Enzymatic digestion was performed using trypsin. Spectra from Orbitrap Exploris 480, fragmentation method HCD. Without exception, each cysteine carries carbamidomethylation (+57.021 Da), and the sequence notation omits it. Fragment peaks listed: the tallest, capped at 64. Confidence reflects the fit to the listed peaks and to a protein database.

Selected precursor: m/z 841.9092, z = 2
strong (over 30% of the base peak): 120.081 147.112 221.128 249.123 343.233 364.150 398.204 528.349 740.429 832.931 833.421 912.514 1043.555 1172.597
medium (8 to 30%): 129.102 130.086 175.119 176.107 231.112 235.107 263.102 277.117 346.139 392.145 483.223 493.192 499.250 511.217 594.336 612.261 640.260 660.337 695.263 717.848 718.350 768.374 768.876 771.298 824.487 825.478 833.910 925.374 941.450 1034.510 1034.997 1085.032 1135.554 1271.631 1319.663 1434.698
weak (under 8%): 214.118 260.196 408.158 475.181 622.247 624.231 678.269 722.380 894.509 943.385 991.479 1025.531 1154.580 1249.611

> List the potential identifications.
FTDFEMATPDGKPVK (0.99)

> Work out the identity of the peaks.
y7 = 740.429, y10 = 1043.555, y9 = 912.514, imm F = 120.081, b3 = 364.150, y3 = 343.233, y11 = 1172.597, int PDGK = 398.204, y5 = 528.349, y1 = 147.112, a2 = 221.128, b2 = 249.123, b3-H2O = 346.139, b5 = 640.260, y1-H2O = 129.102, y13 = 1434.698, a4 = 483.223, int TDFE = 493.192, int DFE = 392.145, int FE = 277.117, y12 = 1319.663, int DF-CO = 235.107, int DF = 263.102, y13(2+) iso1 = 718.350, b4 = 511.217, y14(2+) iso1 = 768.876, y13(2+) = 717.848, y1-NH3 = 130.086, b2-H2O = 231.112, b8-H2O = 925.374, b6 = 771.298, a5 = 612.261, y12(2+) = 660.337, y14(2+) = 768.374, y11-H2O = 1154.580, b8 = 943.385, b5-H2O = 622.247, y9-H2O = 894.509, int FEM = 408.158

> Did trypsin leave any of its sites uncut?
There are none.

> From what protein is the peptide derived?
AhpC/TSA family protein (DWZ32_01430, A0AB37MHX9, Bacteroides intestinalis), residues 230 to 244 (other genes whose proteins hold it: 2).

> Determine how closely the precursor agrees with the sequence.
Referenced to the computed m/z of 841.9084, the error is +1.0 ppm.